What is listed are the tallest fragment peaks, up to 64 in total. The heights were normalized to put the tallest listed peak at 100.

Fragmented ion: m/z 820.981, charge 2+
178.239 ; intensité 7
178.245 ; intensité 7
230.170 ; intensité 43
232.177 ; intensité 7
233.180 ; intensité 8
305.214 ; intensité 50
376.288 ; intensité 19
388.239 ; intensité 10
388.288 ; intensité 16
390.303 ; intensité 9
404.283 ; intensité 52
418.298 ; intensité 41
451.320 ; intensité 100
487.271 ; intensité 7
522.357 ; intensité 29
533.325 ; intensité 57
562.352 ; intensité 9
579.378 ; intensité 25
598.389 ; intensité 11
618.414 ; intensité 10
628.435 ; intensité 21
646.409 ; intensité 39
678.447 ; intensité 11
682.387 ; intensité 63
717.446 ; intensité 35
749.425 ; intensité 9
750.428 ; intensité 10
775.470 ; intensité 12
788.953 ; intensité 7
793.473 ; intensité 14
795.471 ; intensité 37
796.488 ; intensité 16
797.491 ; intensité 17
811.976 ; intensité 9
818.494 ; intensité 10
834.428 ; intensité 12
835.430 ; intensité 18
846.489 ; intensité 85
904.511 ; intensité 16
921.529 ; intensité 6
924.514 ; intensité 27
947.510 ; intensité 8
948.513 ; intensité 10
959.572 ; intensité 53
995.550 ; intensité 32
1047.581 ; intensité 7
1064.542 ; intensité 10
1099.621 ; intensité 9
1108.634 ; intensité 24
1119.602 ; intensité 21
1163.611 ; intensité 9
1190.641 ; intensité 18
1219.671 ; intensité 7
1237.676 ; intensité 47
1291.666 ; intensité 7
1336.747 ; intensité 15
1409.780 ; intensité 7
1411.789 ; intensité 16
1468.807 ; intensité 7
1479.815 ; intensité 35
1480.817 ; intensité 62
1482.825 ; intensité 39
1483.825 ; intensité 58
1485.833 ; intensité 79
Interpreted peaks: 451.32 (y1 +K(tmtpro)) | 522.36 (y2 +A) | 682.39 (y3 +C(cam)) | 795.47 (y4 +I) | 924.51 (y5 +E) | 995.55 (y6 +A) | 1108.63 (y7 +L) | 1237.68 (y8 +E) | 404.28 (b1 +(tmtpro)-V) | 533.33 (b2 +E) | 646.41 (b3 +L) | 717.45 (b4 +A) | 846.49 (b5 +E) | 959.57 (b6 +I) | 1119.60 (b7 +C(cam)) | 1190.64 (b8 +A) | 1219.67 (y8-H2O) | 376.29 (a1) | 618.41 (a3) | 818.49 (a5) | 811.98 (prec-H2O++) | 305.21 (tag ion)
Top hit: (tmtpro)-VELAEIC(cam)AK(tmtpro)
Estimated probability: 99%
Competing matches: nothing close
Modifications: a TMTpro tag on the N-terminus, carbamidomethylation on C7 and a TMTpro tag on K9 | Chemical formula: C60[13C]14H127N13[15N]4O21S | Share of listed intensity explained: 53% | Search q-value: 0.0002 | Measured neutral mass: 1639.947 Da | Order not fixed by the main ion series: none
Looks chimeric with: (tmtpro)-LPLM(ox)EC(cam)VQM(ox)TQDVQK(tmtpro), charge 3, m/z 820.76; its peaks: 579.38 (y2) | 628.44 (b3) | 678.45 (y3) | 775.47 (b4) | 793.47 (y4) | 904.51 (b5) | 921.53 (y5) | 1064.54 (b6) | 1163.61 (b7) | 1291.67 (b8)

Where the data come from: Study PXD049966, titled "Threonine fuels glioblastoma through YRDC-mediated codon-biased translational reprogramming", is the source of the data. Sample species: Homo sapiens. Experimental condition: strain: GSC456; material: glioblastoma stem cells; health: glioblastoma; fraction: 04. Proteolytic enzyme: trypsin. Acquired on Orbitrap Fusion Lumos with HCD.